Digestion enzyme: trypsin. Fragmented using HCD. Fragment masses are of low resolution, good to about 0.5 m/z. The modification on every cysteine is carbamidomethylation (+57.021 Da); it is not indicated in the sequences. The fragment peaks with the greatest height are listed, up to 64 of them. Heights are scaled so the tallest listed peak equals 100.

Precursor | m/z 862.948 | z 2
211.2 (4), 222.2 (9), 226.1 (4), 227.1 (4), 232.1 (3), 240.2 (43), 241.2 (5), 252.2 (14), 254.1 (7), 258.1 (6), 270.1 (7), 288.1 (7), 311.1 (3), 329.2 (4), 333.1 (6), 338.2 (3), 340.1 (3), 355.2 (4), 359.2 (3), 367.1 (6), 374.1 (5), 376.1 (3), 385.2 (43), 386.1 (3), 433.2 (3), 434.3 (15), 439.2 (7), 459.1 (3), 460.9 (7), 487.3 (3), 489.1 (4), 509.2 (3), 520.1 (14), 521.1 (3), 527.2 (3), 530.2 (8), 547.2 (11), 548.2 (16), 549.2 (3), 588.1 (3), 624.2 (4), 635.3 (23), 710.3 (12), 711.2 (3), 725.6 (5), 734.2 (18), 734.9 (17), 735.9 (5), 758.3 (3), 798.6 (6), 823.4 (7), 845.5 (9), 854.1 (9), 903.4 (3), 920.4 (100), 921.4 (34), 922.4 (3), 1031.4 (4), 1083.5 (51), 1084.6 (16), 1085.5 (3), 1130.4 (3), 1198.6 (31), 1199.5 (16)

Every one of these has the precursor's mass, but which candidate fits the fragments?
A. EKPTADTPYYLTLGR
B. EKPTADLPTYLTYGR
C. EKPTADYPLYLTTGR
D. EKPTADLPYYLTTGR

Final answer: C, EKPTADYPLYLTTGR. Per candidate, the matched b and y ions number 9 for A, 9 for B, 16 for C and 13 for D.

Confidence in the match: firm
Fragment ions:
y2	232.1
b2-H2O	240.2
b2	258.1
y3	333.1
b3-NH3	338.2
b3	355.2
y4	434.3
b4-NH3	439.2
y8^2	460.9
b5-H2O	509.2
b5	527.2
y5-NH3	530.2
y5	547.2
b6-H2O	624.2
y11^2	635.3
y6	710.3
y6 M+1	711.2
y13^2	734.2
y7	823.4
parent-H2O^2	854.1
y8-NH3	903.4
y8	920.4
y8 M+1	921.4
y9	1083.5
y9 M+1	1084.6
y10	1198.6
y10 M+1	1199.5